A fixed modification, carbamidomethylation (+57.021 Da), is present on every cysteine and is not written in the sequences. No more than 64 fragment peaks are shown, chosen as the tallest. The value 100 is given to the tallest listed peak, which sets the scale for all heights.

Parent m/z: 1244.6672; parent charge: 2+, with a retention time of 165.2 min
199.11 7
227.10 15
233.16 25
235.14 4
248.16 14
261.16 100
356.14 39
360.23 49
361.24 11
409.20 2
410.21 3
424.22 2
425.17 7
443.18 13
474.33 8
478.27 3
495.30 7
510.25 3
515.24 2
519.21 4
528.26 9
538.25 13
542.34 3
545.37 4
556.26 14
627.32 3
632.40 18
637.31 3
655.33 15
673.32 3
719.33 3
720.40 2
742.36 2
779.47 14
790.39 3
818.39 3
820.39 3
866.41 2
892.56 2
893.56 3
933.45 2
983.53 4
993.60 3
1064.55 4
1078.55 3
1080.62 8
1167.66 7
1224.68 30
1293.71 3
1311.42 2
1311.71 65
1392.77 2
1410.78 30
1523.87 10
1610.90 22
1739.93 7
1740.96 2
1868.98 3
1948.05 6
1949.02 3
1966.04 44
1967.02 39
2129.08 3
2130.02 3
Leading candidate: LFVYPEESLVSGSSTLFSALLTK
Match confidence: firm, 99%
Alternatives: nothing close
Mods: none; Chemical formula: C116H182N24O36; Intensity explained: 82%; Bond coverage: 20 of 22; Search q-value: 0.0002; Organism: Mus musculus; Precursor neutral mass: 2487.320 Da; Cleavage: one end was not made by the enzyme; Order not shown by the fragments: L1-F2, T22-K23
Annotation:
199.11 7 int. PE-CO
227.10 15 int. PE
233.16 25 a2
235.14 4 unassigned
248.16 14 y2
261.16 100 b2
356.14 39 int. PEE
360.23 49 b3
361.24 11 y3
409.20 2 unassigned
410.21 3 int. FVY
424.22 2 unassigned
425.17 7 unassigned
443.18 13 int. PEES
474.33 8 y4
478.27 3 unassigned
495.30 7 unassigned
510.25 3 unassigned
515.24 2 unassigned
519.21 4 int. YPEE
528.26 9 unassigned
538.25 13 unassigned
542.34 3 unassigned
545.37 4 y5
556.26 14 int. PEESL
627.32 3 unassigned
632.40 18 y6
637.31 3 unassigned
655.33 15 int. PEESLV
673.32 3 unassigned
719.33 3 unassigned
720.40 2 unassigned
742.36 2 unassigned
779.47 14 y7
790.39 3 unassigned
818.39 3 unassigned
820.39 3 unassigned
866.41 2 unassigned
892.56 2 y8
893.56 3 y8 isotope
933.45 2 unassigned
983.53 4 y19++
993.60 3 y9
1064.55 4 unassigned
1078.55 3 b9
1080.62 8 y10
1167.66 7 y11
1224.68 30 y12
1293.71 3 y13-H2O
1311.42 2 unassigned
1311.71 65 y13
1392.77 2 y14-H2O
1410.78 30 y14
1523.87 10 y15
1610.90 22 y16
1739.93 7 y17
1740.96 2 unassigned
1868.98 3 y18
1948.05 6 y19-H2O
1949.02 3 y19-NH3
1966.04 44 y19
1967.02 39 unassigned
2129.08 3 y20
2130.02 3 unassigned

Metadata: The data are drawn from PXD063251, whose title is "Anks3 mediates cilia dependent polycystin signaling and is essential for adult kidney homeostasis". This one is from Mus musculus. Sample conditions: strain: Pkd1 flox/flox; Pax8rtTA; TetOCre; material: primary kidney cell culture; extract: anti-Anks3 immunoprecipitate, 75 kDa gel band. enzyme=trypsin. The experiment used Q Exactive Plus as its mass spectrometer.